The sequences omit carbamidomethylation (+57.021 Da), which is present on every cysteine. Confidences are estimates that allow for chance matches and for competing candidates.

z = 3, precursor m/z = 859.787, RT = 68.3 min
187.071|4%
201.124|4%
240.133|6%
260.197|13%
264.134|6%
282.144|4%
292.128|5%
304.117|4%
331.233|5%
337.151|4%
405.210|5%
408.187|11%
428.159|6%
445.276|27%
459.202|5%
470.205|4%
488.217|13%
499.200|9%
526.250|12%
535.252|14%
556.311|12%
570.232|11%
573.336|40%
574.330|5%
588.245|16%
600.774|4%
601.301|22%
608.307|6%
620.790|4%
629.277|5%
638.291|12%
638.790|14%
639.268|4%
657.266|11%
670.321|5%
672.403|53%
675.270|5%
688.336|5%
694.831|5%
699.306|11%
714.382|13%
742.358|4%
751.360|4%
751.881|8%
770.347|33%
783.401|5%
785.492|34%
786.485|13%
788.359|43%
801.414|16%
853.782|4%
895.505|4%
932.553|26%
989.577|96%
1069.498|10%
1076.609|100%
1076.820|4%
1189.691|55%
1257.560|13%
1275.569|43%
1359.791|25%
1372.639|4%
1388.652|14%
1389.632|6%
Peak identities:
187.071 → b2
201.124 → internal-SL
260.197 → y2
292.128 → internal-SGF
331.233 → y3
405.210 → internal-ISGF
428.159 → b4-H2O
445.276 → y4
488.217 → internal-PTTMG
499.200 → b5-H2O
556.311 → y5-NH3
570.232 → b6-H2O
573.336 → y5
588.245 → b6
601.301 → internal-PTTMGI
657.266 → b7-H2O
672.403 → y6
675.270 → b7
770.347 → b8-H2O
785.492 → y7
788.359 → b8
853.782 → precursor-H2O^3
932.553 → y8
989.577 → y9
1069.498 → b11-H2O
1076.609 → y10
1189.691 → y11
1257.560 → b13-H2O
1275.569 → b13
1359.791 → y13
1388.652 → b14
Leading candidate: EGVCAASLPTTMGIISGFLVQNALK
Chance of being right: 99%
Share of listed intensity explained: 76%
Source protein: Ubiquitin-like modifier-activating enzyme 5 (NEZAVI_LOCUS3528, A0A9P0GYT0)
Location: 235-259
Observed mass: 2576.339 Da
Residues whose order the peaks leave open: E1-G2, V3-A6, P9-M12, L24-K25

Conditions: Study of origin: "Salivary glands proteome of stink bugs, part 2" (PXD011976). The biological source of the sample is Nezara viridula. Sample details: material: salivary glands; sex and stage: mature female; extract: soluble protein extract, trypsin digest. Digestion of the proteins employed trypsin. The instrument used was Q Exactive Plus.